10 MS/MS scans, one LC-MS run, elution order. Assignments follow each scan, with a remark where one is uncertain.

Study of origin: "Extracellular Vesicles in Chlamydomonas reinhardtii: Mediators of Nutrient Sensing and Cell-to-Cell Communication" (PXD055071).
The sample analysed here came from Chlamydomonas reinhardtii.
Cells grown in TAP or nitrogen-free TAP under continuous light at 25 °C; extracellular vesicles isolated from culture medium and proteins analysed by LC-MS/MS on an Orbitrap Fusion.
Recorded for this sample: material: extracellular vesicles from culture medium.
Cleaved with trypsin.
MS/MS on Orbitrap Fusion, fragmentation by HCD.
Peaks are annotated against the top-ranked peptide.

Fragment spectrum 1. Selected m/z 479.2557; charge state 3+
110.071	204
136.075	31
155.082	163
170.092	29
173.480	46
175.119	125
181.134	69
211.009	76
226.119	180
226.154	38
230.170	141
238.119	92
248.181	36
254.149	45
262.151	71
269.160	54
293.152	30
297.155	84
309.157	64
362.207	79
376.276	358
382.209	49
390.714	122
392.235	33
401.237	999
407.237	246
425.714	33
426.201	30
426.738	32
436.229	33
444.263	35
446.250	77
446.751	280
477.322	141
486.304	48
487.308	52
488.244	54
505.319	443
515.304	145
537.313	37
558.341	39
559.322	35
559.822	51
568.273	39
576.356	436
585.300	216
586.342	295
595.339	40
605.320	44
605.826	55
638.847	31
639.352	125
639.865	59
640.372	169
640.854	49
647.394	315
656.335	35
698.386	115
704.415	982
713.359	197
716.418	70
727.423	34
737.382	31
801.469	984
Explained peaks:
y1 +R	175.119
y2 +S	262.151
y4 +PE	488.244
y5 +P	585.300
y5++	293.152
y6 +A	656.335
y7 +G	713.359
y8++ +H	425.714
b2 +(+229.16)-DV	444.263
b3 +A	515.304
b4 +A	586.342
b5++ +H	362.207
b6++ +G	390.714
y5-NH3	568.273
a3	487.308
immonium H	110.071
tag ion	230.170
Ranked matches:
  (+229.16)-DVAAHGAPPESR, 99%
Theoretical neutral mass: 1434.7418 Da
Share of listed intensity explained: 20%
Organism: Chlamydomonas reinhardtii

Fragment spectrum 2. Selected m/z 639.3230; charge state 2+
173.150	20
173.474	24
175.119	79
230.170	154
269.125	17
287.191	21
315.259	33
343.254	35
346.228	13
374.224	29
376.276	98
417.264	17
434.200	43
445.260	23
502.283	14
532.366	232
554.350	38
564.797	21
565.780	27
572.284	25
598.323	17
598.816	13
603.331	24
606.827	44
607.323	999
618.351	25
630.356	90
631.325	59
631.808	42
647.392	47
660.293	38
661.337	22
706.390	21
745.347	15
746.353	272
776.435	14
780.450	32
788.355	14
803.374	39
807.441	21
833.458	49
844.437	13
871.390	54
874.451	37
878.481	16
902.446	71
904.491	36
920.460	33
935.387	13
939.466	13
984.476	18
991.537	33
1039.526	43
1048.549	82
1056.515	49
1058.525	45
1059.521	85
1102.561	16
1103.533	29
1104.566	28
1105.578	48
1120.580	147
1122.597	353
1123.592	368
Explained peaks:
y1 +R	175.119
y4 +GSD	434.200
y6 +PE	660.293
y7 +Q	788.355
y8 +M(+15.99)	935.387
b1 +(+229.16)-L	343.254
b3 +M(+15.99)Q	618.351
b5 +PE	844.437
b8 +GSD	1103.533
y8-CH4SO	871.390
b3-CH4SO	554.350
b5-CH4SO	780.450
b8-CH4SO	1039.526
a1	315.259
precursor-CH4SO++	607.323
tag ion	230.170
Ranked matches:
  (+229.16)-LM(+15.99)QPEGSDR, 90%
Theoretical neutral mass: 1276.6284 Da
Share of listed intensity explained: 37%
Organism: Chlamydomonas reinhardtii
Probable co-eluting peptide: (+229.16)-GSAGEDGVK(+229.16) [z=2] - b2 374.224, y1 376.276, b3 445.260, b4 502.283, y3 532.366, b5 631.325, y4 647.392, b6 746.353, y5 776.435, b7 803.374, y6 833.458, b8 902.446, y7 904.491

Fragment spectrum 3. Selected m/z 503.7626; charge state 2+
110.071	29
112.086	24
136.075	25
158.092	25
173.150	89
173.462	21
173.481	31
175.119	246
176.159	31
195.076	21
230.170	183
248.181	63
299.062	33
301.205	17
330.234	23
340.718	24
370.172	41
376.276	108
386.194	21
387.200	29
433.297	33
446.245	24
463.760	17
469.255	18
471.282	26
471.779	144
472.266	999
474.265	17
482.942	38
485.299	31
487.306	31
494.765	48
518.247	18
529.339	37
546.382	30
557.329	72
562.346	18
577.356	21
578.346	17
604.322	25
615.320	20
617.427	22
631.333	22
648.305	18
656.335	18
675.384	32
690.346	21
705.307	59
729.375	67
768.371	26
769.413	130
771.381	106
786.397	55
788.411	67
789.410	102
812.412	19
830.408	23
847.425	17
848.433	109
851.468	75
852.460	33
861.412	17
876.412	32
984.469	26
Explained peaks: none made
Ranked matches: unidentified

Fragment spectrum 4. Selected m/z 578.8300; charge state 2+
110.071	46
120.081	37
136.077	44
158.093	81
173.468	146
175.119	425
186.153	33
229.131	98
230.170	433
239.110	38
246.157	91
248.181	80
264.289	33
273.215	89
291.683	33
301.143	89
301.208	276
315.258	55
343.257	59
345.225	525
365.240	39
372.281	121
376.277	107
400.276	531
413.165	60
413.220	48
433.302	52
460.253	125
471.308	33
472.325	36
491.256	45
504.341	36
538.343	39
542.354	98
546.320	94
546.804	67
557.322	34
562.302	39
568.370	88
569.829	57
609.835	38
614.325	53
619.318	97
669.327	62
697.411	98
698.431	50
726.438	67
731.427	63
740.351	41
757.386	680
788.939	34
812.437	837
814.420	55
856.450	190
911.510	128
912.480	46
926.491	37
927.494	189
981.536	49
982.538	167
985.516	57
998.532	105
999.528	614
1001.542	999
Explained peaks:
y1 +R	175.119
y2 +A	246.157
y3 +V	345.225
y4 +D	460.253
y7 +PAE	757.386
y8 +V	856.450
b1 +(+229.16)-A	301.208
b2 +V	400.276
b4 +PA	568.370
b5 +E	697.411
b6 +D	812.437
b7 +V	911.510
b8 +A	982.538
y1-NH3	158.093
y2-NH3	229.131
y7-NH3	740.351
a1	273.215
a2	372.281
precursor-H2O++	569.829
internal-PAED	413.165
tag ion	230.170
Ranked matches:
  (+229.16)-AVPAEDVAR, 95%
Theoretical neutral mass: 1155.6451 Da
Share of listed intensity explained: 56%
Organism: Chlamydomonas reinhardtii

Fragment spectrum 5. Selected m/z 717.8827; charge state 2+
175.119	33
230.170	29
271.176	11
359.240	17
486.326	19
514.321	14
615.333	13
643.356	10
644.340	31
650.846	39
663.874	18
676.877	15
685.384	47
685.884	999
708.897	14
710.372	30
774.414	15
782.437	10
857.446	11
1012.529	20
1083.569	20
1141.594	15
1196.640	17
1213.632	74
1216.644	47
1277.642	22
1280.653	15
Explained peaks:
y1 +R	175.119
y3 +AI	359.240
y7	774.414
b4	514.321
y2-NH3	271.176
y8-CH4SO	857.446
b5-H2O	643.356
b7-CH4SO	782.437
b9-CH4SO	1012.529
b10-CH4SO	1083.569
b11-CH4SO	1196.640
a4	486.326
precursor-CH4SO++	685.884
tag ion	230.170
Ranked matches:
  (+229.16)-GGGLM(+15.99)GQTEAIR, 90%
Theoretical neutral mass: 1433.7500 Da
Share of listed intensity explained: 76%
Organism: Chlamydomonas reinhardtii

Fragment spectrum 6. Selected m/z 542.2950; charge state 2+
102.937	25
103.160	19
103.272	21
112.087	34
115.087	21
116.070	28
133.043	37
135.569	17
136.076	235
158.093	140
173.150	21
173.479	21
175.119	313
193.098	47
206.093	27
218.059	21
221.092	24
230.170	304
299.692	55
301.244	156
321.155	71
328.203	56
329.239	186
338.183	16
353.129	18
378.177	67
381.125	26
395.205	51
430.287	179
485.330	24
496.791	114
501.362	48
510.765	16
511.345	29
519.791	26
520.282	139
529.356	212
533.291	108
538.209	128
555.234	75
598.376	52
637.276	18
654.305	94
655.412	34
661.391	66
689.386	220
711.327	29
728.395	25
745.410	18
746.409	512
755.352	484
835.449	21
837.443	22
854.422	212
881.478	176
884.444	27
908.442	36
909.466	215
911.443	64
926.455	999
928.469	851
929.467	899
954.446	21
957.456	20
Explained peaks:
y1 +R	175.119
y2 +Y	338.183
y3 +G	395.205
y4 +C(+57.02)	555.234
y5 +V	654.305
y6 +T	755.352
y6++	378.177
b1 +(+229.16)-V	329.239
b2 +T	430.287
b3 +V	529.356
b4 +C(+57.02)	689.386
b5 +G	746.409
b6 +Y	909.466
y1-NH3	158.093
y2-NH3	321.155
y4-NH3	538.209
y5-NH3	637.276
b3-H2O	511.345
b5-H2O	728.395
a1	301.244
a3	501.362
a4	661.391
a6	881.478
precursor-H2O++	533.291
internal-GY-CO	193.098
internal-C(+57.02)G	218.059
internal-GY	221.092
internal-C(+57.02)GY	381.125
immonium R-NH3	112.087
immonium C(cam)	133.043
immonium Y	136.076
tag ion	230.170
Ranked matches:
  (+229.16)-VTVC(+57.02)GYR, 99%
Theoretical neutral mass: 1082.5746 Da
Share of listed intensity explained: 52%
Organism: Chlamydomonas reinhardtii

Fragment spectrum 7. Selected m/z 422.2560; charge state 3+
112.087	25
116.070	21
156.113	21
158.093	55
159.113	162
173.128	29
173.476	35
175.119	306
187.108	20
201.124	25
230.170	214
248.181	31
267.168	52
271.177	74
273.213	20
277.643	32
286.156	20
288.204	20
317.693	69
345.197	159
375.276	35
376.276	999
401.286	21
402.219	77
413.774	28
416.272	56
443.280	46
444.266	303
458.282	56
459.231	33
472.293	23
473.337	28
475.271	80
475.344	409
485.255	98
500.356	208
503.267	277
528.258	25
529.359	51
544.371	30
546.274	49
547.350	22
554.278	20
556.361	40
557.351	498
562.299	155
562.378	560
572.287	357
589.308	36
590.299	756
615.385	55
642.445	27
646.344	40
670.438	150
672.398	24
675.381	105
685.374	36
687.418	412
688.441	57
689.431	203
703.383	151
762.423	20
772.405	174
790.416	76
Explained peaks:
y1 +K(+229.16)	376.276
y2 +V	475.344
y3 +S	562.378
b1 +(+229.16)-D	345.197
b2 +G	402.219
b3 +T	503.267
b4 +S	590.299
b5 +L	703.383
b6 +S	790.416
y3-H2O	544.371
b3-H2O	485.255
b4-H2O	572.287
b5-H2O	685.374
b6-H2O	772.405
a3	475.271
a4	562.299
a6	762.423
internal-SV-CO	159.113
internal-SL-CO	173.128
internal-SV	187.108
internal-SL	201.124
tag ion	230.170
Ranked matches:
  (+229.16)-DGTSLSVK(+229.16), 99%
Theoretical neutral mass: 1263.7440 Da
Share of listed intensity explained: 59%
Organism: Chlamydomonas reinhardtii

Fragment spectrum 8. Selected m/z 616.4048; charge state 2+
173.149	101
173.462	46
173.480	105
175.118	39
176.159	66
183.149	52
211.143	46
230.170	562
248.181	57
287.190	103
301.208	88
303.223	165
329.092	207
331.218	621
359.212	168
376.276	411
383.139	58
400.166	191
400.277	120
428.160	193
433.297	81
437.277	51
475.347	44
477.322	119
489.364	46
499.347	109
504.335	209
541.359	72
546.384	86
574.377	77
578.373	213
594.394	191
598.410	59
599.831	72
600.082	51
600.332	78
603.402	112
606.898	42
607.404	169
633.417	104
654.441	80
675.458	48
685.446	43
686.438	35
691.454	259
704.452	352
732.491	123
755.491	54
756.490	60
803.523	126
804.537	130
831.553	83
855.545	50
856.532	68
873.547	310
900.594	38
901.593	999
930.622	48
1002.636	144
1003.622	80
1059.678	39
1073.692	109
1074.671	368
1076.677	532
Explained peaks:
y1 +K(+229.16)	376.276
y2 +T	477.322
y3 +T	578.373
y4 +L	691.454
y5 +I	804.537
y6 +P	901.593
b1 +(+229.16)-T	331.218
b3 +PI	541.359
b4 +L	654.441
b5 +T	755.491
b6 +T	856.532
a1	303.223
a2	400.277
precursor-H2O++	607.404
tag ion	230.170
Ranked matches:
  (+229.16)-TPILTTK(+229.16), 90%
Theoretical neutral mass: 1230.7953 Da
Share of listed intensity explained: 42%

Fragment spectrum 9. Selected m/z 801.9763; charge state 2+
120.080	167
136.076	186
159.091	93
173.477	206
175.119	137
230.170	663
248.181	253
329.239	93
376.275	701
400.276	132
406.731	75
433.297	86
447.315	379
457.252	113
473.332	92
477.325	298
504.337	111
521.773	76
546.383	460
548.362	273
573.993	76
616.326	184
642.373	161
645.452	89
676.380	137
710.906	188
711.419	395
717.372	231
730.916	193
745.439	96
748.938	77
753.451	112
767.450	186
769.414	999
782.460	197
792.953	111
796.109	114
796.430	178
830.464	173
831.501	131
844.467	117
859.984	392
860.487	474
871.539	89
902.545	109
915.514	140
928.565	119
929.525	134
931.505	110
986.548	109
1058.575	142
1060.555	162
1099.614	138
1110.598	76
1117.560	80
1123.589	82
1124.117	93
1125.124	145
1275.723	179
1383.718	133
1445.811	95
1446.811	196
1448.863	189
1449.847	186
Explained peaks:
y1 +K(+229.16)	376.275
y2 +G	433.297
y3 +A	504.337
b6	844.467
b7 +A	915.514
b8 +A	986.548
b9 +L	1099.614
tag ion	230.170
Ranked matches:
  (+229.16)-AATEELAALAGK(+229.16), 90%
Theoretical neutral mass: 1601.9394 Da
Share of listed intensity explained: 17%
Organism: Chlamydomonas reinhardtii

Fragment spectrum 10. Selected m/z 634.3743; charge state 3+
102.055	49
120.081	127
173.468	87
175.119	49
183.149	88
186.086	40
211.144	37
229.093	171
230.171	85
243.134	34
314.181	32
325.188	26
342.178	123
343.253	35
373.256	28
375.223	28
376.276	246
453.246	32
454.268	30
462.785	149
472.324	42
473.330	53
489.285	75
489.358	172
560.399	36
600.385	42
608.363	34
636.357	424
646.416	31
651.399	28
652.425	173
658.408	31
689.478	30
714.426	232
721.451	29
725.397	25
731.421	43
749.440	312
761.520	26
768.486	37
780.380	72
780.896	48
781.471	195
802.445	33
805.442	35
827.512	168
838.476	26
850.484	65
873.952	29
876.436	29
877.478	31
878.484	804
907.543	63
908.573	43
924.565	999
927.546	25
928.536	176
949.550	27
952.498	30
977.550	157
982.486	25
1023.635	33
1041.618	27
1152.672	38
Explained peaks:
y1 +R	175.119
y3 +VV	373.256
y4 +V	472.324
y5 +Q	600.385
y6 +N	714.426
y7 +L	827.512
y8 +P	924.565
y8++	462.785
y9 +V	1023.635
y10 +E	1152.672
b3 +(+229.16)-AST	489.285
b4 +F	636.357
b5 +L	749.440
b6 +E	878.484
b7 +V	977.550
y8-NH3	907.543
y8-NH3++	454.268
b5-H2O	731.421
a4	608.363
a6	850.484
a7	949.550
internal-PL-CO	183.149
internal-PL	211.144
internal-LE	243.134
internal-PLN	325.188
internal-NQV	342.178
internal-PLNQ	453.246
immonium E	102.055
immonium F	120.081
tag ion	230.171
Ranked matches:
  (+229.16)-ASTFLEVPLNQVVVR, 99%
Theoretical neutral mass: 1900.0985 Da
Share of listed intensity explained: 67%
Organism: Chlamydomonas reinhardtii